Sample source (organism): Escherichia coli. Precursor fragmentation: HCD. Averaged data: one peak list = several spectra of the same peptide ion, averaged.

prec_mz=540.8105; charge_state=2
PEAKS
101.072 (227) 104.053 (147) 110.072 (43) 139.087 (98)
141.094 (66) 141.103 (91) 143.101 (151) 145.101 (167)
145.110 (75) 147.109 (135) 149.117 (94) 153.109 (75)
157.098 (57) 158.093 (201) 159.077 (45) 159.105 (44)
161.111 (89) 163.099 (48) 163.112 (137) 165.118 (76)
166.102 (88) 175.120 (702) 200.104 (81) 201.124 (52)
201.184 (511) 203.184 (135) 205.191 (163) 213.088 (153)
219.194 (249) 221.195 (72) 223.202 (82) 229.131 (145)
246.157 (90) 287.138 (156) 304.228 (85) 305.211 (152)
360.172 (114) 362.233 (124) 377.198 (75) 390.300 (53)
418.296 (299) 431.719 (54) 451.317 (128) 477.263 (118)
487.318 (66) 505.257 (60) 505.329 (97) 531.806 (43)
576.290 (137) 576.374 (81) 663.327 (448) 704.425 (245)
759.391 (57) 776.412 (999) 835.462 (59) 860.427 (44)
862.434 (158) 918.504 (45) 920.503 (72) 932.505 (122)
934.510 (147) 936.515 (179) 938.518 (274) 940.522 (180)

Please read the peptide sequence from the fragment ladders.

Precursor neutral mass is 1079.606 Da (m/z 540.8105, charge state 2+).

Take water plus a proton (19.018) as the start and read the y series from the C-terminus:
y1 175.120: +156.102 = R
y2 246.157: +71.037 = A
y3 377.198: +131.041 = M
y4 505.257: +128.059 = Q
y5 576.290: +71.033 = A
y6 663.327: +87.037 = S
MH+ minus the last y ion: 417.29 = L/I with the terminal +304.21

The b series goes from the N-terminus, and its starting value is a proton (1.007):
b1 418.296: +417.289 = L/I with the terminal +304.21
b2 505.329: +87.033 = S
b3 576.374: +71.045 = A
b4 704.425: +128.051 = Q
b5 835.462: +131.037 = M
Between the last b ion and the whole peptide (MH+ - H2O): 227.14 = a gap (could be A + R, or L/I + N, or Q + V, in either order)

The matched peptide is (itraq8)-LSAQMAR, calculated mass 1079.606 Da. The mass differences alone cannot distinguish L from I.

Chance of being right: 0.99
Identified fragments:
- 175.12: y_1
- 246.16: y_2
- 377.20: y_3
- 505.26: y_4
- 576.29: y_5
- 663.33: y_6
- 418.30: b_1
- 505.33: b_2
- 576.37: b_3
- 704.43: b_4
- 835.46: b_5
- 158.09: y_1-NH3
- 229.13: y_2-NH3
- 360.17: y_3-NH3
- 487.32: b_2-H2O
- 390.30: a_1
- 531.81: parent-H2O^2+
- 287.14: int(SAQ)
- 101.07: imm(Q)
- 104.05: imm(M)
- 305.21: cleaved tag